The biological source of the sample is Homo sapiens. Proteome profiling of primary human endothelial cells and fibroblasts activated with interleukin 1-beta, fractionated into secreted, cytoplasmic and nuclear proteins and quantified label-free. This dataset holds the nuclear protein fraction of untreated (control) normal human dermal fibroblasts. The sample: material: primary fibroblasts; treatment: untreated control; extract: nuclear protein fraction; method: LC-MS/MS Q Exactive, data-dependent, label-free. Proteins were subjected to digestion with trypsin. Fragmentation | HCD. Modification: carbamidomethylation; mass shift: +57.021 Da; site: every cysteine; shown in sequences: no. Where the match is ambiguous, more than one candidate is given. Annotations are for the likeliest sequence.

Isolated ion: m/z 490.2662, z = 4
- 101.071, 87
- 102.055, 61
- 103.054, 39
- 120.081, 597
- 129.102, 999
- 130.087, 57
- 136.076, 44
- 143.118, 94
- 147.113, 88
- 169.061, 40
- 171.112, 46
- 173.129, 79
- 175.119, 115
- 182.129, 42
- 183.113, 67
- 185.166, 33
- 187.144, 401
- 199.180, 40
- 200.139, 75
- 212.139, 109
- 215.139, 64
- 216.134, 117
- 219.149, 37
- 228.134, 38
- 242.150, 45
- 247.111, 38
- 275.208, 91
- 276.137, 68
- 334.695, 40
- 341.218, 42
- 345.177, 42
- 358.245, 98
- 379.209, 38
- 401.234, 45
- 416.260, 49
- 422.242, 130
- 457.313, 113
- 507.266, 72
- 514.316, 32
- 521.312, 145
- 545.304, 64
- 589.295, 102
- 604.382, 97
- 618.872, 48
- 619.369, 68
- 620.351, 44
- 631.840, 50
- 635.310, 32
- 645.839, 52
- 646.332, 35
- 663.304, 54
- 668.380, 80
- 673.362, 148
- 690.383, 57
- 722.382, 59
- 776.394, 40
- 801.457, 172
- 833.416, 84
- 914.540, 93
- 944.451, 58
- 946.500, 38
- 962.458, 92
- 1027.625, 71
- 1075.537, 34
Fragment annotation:
y1-H2O 129.102
immonium F 120.081
y4 521.312
y3 422.242
b2 216.134
y4-CH4SO 457.313
b10++ 589.295
y3-CH4SO 358.245
y5-CH4SO 604.382
y2 275.208
y1 147.113
b14-H2O++ 833.416
y5 668.380
int(LFVM[Oxidation]) 507.266
immonium E 102.055
y11++ 722.382
y11-CH4SO++ 690.383
y1-NH3 130.087
b11++ 645.839
b3 345.177
y5++ 334.695
Rank 1: SKEGLTERFELFVM[Oxidation]KK 0.99
Formula: C88H144N22O26S
Calculated monoisotopic mass: 1957.0343 Da
Share of listed intensity explained: 52%
Organism: Homo sapiens
Stretches of unproven order: S1-K2, G4-L5, T6-E10